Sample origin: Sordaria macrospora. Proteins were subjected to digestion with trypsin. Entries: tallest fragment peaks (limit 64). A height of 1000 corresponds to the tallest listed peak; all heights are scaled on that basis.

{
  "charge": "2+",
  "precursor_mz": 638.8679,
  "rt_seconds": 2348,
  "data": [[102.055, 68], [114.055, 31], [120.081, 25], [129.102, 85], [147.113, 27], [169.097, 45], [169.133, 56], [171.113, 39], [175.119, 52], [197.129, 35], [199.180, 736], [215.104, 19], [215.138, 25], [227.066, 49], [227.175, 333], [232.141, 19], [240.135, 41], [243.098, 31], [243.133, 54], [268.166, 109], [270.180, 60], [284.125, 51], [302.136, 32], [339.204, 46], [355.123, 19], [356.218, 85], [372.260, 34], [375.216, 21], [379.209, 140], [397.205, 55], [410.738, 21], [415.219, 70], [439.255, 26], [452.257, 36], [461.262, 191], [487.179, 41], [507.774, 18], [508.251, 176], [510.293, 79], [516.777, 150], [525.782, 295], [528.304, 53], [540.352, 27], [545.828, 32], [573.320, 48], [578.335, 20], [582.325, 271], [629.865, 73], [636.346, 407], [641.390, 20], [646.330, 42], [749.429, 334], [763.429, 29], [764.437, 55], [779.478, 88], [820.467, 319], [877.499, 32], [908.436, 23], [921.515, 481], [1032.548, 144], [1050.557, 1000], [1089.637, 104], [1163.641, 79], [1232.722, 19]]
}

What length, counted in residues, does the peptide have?
Number of residues: 11.

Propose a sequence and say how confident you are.
IIETAIKEFGR
Est. probability: 99%

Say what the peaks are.
102.055 = imm. E, 120.081 = imm. F, 175.119 = y(1), 199.180 = a(2), 215.138 = internal IE-CO, 227.175 = b(2), 232.141 = y(2), 243.133 = internal IE, 284.125 = internal ETA-H2O, 302.136 = internal ETA, 356.218 = b(3), 375.216 = y(6)++, 379.209 = y(3), 410.738 = y(7)++, 415.219 = internal IETA, 439.255 = b(4)-H2O, 452.257 = y(8)-H2O++, 461.262 = y(8)++, 508.251 = y(4), 510.293 = b(5)-H2O, 516.777 = y(9)-H2O++, 525.782 = y(9)++, 528.304 = b(5), 573.320 = y(10)-H2O++, 582.325 = y(10)++, 629.865 = prec-H2O++, 636.346 = y(5), 641.390 = b(6), 749.429 = y(6), 820.467 = y(7), 921.515 = y(8), 1032.548 = y(9)-H2O, 1050.557 = y(9), 1163.641 = y(10)

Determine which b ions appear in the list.
b2, b3, b5 and b6.

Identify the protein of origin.
Peroxisomal hydratase-dehydrogenase-epimerase (SMACR_09269, A0A8S8ZHD1), residues 82 to 92.

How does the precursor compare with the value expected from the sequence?
A theoretical m/z of 638.8666 puts the error at +2.0 ppm.